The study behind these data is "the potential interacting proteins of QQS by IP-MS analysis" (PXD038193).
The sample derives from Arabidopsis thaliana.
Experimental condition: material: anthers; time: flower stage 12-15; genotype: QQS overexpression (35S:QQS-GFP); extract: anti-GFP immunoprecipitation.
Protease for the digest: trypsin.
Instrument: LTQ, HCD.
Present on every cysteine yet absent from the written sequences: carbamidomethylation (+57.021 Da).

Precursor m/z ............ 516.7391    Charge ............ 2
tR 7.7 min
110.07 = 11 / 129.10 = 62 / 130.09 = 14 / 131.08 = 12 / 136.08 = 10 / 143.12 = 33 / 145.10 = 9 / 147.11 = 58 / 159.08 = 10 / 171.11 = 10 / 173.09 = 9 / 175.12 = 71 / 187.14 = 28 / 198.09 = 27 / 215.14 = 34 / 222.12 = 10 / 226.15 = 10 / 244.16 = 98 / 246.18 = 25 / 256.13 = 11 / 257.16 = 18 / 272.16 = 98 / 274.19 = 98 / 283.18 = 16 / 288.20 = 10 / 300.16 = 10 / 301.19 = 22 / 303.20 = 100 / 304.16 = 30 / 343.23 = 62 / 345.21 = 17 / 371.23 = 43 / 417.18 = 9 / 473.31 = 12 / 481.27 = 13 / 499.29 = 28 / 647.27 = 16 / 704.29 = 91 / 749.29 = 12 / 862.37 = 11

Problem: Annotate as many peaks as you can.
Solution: 272.16 internal TGI, 704.29 y7, 175.12 y1, 304.16 y2, 198.09 b3-H2O, 647.27 y6, 131.08 a2, 159.08 b2

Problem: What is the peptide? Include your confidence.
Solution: GTGIGGGNDER
ID confidence: 99%

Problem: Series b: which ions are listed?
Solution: b2.

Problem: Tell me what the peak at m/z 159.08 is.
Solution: m/z 159.08 is due to b2, that is, the first 2 residues (GT), charge 1+.